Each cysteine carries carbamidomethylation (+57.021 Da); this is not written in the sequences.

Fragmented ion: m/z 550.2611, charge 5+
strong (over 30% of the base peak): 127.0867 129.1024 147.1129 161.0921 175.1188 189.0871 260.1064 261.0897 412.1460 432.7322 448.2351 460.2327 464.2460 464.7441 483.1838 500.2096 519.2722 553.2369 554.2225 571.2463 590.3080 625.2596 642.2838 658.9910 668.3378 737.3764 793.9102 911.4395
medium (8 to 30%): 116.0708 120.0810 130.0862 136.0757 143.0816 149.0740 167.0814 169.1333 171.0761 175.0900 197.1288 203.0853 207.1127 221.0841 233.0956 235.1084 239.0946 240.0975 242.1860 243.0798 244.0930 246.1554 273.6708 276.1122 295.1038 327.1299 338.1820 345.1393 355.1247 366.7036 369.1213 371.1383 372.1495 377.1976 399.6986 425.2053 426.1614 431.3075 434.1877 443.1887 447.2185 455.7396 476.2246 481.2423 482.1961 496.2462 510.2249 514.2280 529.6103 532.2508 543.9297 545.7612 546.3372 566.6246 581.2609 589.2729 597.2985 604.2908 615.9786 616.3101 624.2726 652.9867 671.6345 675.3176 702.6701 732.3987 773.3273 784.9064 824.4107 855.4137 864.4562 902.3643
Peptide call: QQDGAAAMEMQPLKSAEGGDADDRKK
Reliability: 99%
Not ruled out: none
Mods: none; Molecular formula: C110H183N35O43S2; Monoisotopic mass: 2746.2650 Da; Intensity explained: 40%; Backbone bonds with an ion: 13 of 25; Measured neutral mass: 2746.269 Da
Assigned peaks:
147.11: y1+ +K
431.31: y3+ +RK
546.34: y4+ +D
273.67: y4++
732.40: y6+ +AD
366.70: y6++
481.24: y9++ +GGD
545.76: y10++ +E
793.91: y15++
529.61: y15+++
615.98: y17+++ +MQ
658.99: y18+++ +E
702.67: y19+++ +M
372.15: b3+ +QQD
500.21: b5+ +GA
571.25: b6+ +A
642.28: b7+ +A
773.33: b8+ +M
902.36: b9+ +E
129.10: y1-H2O+
130.09: y1-NH3+
784.91: y15-H2O++
240.10: b2-NH3+
355.12: b3-NH3+
412.15: b4-NH3+
482.20: b5-H2O+
483.18: b5-NH3+
553.24: b6-H2O+
554.22: b6-NH3+
624.27: b7-H2O+
625.26: b7-NH3+
244.09: internal DGA
345.14: internal SAEG
616.31: y17+++ isotope

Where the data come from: Material from Homo sapiens was analysed. The enzyme used for digestion was trypsin. Spectra were acquired by HCD fragmentation.